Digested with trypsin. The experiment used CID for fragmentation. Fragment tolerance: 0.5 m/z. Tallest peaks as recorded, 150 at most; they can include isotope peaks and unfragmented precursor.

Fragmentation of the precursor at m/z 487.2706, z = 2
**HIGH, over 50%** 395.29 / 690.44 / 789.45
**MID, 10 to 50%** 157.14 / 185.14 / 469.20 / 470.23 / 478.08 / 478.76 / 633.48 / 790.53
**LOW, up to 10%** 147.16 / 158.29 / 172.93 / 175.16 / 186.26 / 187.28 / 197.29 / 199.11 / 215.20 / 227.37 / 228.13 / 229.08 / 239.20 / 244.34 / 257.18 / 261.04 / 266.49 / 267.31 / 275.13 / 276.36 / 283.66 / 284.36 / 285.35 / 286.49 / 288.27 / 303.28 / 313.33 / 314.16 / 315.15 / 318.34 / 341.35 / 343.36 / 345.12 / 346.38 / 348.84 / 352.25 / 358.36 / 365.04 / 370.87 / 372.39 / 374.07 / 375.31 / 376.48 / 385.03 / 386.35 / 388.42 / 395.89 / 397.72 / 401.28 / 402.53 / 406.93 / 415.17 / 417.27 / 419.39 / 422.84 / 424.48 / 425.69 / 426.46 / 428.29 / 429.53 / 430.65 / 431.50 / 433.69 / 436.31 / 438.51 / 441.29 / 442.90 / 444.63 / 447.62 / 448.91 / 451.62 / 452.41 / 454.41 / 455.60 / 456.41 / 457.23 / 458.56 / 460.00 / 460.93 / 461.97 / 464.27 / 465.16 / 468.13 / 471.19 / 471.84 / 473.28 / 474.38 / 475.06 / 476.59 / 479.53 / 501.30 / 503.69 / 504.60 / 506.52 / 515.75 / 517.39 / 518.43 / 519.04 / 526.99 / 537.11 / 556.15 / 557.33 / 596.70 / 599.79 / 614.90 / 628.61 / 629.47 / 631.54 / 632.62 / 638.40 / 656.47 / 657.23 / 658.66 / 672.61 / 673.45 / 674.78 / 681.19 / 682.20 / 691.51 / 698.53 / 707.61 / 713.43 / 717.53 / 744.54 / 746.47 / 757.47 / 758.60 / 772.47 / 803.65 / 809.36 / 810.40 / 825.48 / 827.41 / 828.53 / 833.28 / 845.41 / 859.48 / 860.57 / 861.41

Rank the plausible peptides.
ALVGDTVGNK (0.99)

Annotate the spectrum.
y(3) +GNK = 318.34; y(4) +V = 417.27; y(5) +T = 518.43; y(6) +D = 633.48; y(7) +G = 690.44; y(8) +V = 789.45; y(8)²⁺ = 395.29; b(2) +AL = 185.14; b(3) +V = 284.36; b(4) +G = 341.35; b(5) +D = 456.41; b(7) +TV = 656.47; b(9) +GN = 827.41; b(7)-H2O = 638.40; a(2) = 157.14; a(4) = 313.33; parent-H2O²⁺ = 478.08; y(7)+i = 691.51; y(8)+i = 790.53

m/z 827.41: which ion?
What appears at m/z 827.41 is b(9), namely the first 9 residues (ALVGDTVGN), charge 1+.

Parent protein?
Uncharacterized protein (SAMN02745229_02558, A0A1M5ZQ71, Butyrivibrio fibrisolvens), residues 648 to 657.

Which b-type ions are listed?
b2, b3, b4, b5, b7 and b9.